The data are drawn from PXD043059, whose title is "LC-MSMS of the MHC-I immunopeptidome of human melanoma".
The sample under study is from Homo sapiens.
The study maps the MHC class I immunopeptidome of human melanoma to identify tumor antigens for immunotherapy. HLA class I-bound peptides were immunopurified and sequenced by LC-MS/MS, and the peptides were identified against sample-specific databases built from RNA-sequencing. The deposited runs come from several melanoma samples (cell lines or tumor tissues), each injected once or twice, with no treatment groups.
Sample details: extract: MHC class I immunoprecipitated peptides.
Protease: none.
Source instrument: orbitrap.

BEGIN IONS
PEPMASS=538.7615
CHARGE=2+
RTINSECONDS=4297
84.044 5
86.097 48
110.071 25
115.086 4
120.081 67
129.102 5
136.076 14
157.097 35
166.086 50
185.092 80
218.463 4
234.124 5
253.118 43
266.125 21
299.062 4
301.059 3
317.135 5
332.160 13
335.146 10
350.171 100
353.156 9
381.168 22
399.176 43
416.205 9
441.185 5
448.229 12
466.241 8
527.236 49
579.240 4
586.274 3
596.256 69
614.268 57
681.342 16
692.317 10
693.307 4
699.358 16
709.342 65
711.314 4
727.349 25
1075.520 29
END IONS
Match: NFHQSIPSF (high)
Modifications: none | Molecular formula: C50H69N13O14 | Calculated mass: 1075.5087 Da | Precursor mass error: -0.2 ppm | Explained intensity: 87% | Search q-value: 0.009 | Organism: Homo sapiens
Labelled peaks: 84.044: Q-NH3 immonium, 86.097: L/I immonium, 110.071: H immonium, 120.081: F immonium, 157.097: int. PS-CO, 166.086: y1, 185.092: int. PS, 234.124: a2, 253.118: y2, 266.125: int. HQ, 332.160: y3-H2O, 335.146: int. HQS-H2O, 350.171: y3, 353.156: int. HQS, 381.168: b3-H2O, 399.176: b3, 466.241: int. HQSI, 527.236: b4, 586.274: a5, 596.256: b5-H2O, 614.268: b5, 699.358: a6, 709.342: b6-H2O, 727.349: b6